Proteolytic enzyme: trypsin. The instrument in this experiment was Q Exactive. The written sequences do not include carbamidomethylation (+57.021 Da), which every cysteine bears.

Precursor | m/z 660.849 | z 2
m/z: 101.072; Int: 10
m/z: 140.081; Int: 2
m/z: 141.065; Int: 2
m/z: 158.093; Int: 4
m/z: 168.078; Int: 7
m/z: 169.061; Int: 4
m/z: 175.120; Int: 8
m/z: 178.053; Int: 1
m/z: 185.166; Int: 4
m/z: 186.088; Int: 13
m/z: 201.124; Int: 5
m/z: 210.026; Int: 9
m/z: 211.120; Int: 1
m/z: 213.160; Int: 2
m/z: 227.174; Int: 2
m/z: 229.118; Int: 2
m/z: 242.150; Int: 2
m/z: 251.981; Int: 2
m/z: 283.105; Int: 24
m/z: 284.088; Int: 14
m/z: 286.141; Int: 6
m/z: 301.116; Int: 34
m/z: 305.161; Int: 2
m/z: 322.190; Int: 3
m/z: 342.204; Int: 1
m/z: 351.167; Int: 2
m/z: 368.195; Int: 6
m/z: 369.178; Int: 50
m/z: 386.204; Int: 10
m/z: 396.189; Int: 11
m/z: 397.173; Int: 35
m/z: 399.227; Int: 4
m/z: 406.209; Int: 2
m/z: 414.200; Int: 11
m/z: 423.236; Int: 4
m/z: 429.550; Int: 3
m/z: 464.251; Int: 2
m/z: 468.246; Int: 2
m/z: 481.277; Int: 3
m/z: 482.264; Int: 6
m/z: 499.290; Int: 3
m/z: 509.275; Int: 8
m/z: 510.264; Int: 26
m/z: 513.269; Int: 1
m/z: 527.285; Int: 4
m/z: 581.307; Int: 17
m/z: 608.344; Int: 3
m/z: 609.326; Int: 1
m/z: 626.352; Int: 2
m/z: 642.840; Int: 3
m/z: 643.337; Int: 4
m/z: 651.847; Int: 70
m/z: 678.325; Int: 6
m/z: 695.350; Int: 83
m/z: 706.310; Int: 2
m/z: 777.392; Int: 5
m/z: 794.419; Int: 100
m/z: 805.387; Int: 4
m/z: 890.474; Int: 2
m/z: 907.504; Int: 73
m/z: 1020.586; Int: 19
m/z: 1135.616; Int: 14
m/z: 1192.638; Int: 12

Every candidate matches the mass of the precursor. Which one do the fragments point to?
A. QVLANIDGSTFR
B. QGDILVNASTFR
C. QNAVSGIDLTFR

Answer B: QGDILVNASTFR. Matched b and y ions: 5 for A, 16 for B and 4 for C.

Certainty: 99%
Ions assigned: a1 = 101.072; a2 = 158.093; b2-H2O = 168.078; b2-NH3 = 169.061; y1 = 175.120; internal LV-CO = 185.166; b2 = 186.088; internal DI-CO = 201.124; internal LV = 213.160; internal IL = 227.174; internal DI = 229.118; b3-H2O = 283.105; b3-NH3 = 284.088; internal GDI = 286.141; b3 = 301.116; y2-NH3 = 305.161; y2 = 322.190; internal DIL = 342.204; a4 = 386.204; b4-H2O = 396.189; b4-NH3 = 397.173; internal GDIL = 399.227; y3-NH3 = 406.209; b4 = 414.200; y3 = 423.236; a5 = 499.290; b5-H2O = 509.275; y4 = 510.264; b5 = 527.285; y5 = 581.307; b6-H2O = 608.344; b6-NH3 = 609.326; b6 = 626.352; precursor-H2O^2 = 651.847; y6-NH3 = 678.325; y6 = 695.350; y7-NH3 = 777.392; y7 = 794.419; y8-NH3 = 890.474; y8 = 907.504; y9 = 1020.586; y10 = 1135.616; y11 = 1192.638